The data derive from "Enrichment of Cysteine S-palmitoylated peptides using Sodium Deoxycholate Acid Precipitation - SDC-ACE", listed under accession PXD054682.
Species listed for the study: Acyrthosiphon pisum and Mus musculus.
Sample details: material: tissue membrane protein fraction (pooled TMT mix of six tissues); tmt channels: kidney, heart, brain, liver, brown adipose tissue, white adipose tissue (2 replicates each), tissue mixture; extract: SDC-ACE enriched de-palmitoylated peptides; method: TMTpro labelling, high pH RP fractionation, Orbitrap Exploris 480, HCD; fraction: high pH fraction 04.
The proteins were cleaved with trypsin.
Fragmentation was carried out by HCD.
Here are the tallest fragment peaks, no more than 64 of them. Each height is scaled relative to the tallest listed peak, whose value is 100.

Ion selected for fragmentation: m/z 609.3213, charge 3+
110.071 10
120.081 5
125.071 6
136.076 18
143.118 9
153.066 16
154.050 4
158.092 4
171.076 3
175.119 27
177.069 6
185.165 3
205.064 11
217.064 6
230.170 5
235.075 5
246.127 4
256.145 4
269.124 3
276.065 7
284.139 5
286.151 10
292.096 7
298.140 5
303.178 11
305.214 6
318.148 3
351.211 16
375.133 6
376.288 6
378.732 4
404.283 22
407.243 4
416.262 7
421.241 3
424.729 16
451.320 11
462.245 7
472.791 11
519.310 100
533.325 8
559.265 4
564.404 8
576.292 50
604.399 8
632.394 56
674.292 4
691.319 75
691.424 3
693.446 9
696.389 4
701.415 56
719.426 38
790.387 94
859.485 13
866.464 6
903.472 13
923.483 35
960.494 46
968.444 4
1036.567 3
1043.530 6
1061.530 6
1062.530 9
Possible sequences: {"[TMTpro]-VDISM[Oxidation]GLVDC[Carbamidomethyl]IQR": "99%"}
Modifications: a TMTpro tag on the N-terminus, oxidation on M5 and carbamidomethylation on C10
Chemical formula: C70[13C]7H133N19[15N]2O25S2
Mass error: +1.2 ppm
Share of listed intensity explained: 77%
Source protein: Carnitine O-palmitoyltransferase 1, muscle isoform (Cpt1b, Q924X2)
Neutral mass: 1824.942 Da
Stretches of unproven order: none
Fragment matches: 158.092 is y1-NH3; 175.119 is y1; 177.069 is int. M[Oxidation]G-CO; 205.064 is int. M[Oxidation]G; 217.064 is int. SM[Oxidation]-H2O; 235.075 is int. SM[Oxidation]; 276.065 is int. DC[Carbamidomethyl]; 286.151 is y2-NH3; 292.096 is int. SM[Oxidation]G; 303.178 is y2; 305.214 is tag ion; 318.148 is int. M[Oxidation]GL; 375.133 is int. VDC[Carbamidomethyl]; 376.288 is a1; 404.283 is b1; 416.262 is y3; 519.310 is b2; 559.265 is y4-NH3; 576.292 is y4; 604.399 is a3; 632.394 is b3; 674.292 is y5-NH3; 691.319 is y5; 701.415 is b4-H2O; 719.426 is b4; 790.387 is y6; 859.485 is b6-CH4SO; 866.464 is b5; 903.472 is y7; 923.483 is b6; 960.494 is y8; 1036.567 is b7; 1043.530 is y9-CH4SO